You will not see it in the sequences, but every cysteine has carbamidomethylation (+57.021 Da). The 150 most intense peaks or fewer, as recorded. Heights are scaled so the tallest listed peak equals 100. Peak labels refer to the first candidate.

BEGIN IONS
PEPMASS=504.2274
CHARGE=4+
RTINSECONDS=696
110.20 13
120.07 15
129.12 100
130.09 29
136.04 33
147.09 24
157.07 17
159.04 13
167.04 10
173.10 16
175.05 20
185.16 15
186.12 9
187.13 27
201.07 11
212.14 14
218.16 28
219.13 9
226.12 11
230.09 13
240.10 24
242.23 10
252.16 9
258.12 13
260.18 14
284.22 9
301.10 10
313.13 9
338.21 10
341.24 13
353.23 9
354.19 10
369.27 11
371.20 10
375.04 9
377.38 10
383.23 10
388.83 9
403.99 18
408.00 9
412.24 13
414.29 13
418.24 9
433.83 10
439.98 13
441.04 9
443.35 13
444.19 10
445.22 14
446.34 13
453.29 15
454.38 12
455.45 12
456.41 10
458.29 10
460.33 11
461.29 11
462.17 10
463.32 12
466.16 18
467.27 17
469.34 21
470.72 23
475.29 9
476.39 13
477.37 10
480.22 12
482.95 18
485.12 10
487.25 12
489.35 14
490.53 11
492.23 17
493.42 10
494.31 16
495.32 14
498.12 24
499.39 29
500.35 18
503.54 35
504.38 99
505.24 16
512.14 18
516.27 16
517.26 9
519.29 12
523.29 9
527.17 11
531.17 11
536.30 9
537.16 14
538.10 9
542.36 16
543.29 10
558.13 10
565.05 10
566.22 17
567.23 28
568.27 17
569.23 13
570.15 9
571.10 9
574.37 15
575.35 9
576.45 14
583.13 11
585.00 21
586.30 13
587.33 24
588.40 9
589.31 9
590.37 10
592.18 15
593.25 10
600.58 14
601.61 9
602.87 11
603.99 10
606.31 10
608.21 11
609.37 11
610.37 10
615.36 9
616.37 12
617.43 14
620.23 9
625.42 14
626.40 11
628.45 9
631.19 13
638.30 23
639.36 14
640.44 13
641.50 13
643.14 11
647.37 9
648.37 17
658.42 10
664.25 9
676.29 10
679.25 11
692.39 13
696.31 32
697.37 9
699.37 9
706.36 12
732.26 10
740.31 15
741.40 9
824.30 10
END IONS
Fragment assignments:
- y(1) +K, 147.09
- y(2) +A, 218.16
- y(4) +FD, 480.22
- b(2) +EQ, 258.12
- b(5) +MQN, 631.19
- y(1)-H2O, 129.12
- Imm-F, 120.07
Candidate: EQMQNSLNHNSNHFDAK
ID confidence: 98%
Modifications: none
Cleavages seen: 5 of 16
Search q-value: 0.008
Source protein: Transcription initiation factor TFIID subunit 4 (Taf4, P47825)
Position in protein: 576-592
Organism: Drosophila melanogaster
Precursor neutral mass: 2012.880 Da
Order not shown by the fragments: E1-Q2, M3-N5, S6-H13, F14-D15

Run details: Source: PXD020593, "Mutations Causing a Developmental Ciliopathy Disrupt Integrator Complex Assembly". The study's record names Drosophila melanogaster and Homo sapiens. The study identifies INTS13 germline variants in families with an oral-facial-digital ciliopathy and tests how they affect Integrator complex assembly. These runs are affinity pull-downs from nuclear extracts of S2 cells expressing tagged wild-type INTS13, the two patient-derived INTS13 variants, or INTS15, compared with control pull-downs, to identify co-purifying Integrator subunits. Enzyme: trypsin. MS used: Orbitrap Fusion. Fragments were measured at unit resolution, so match them within 0.5 m/z.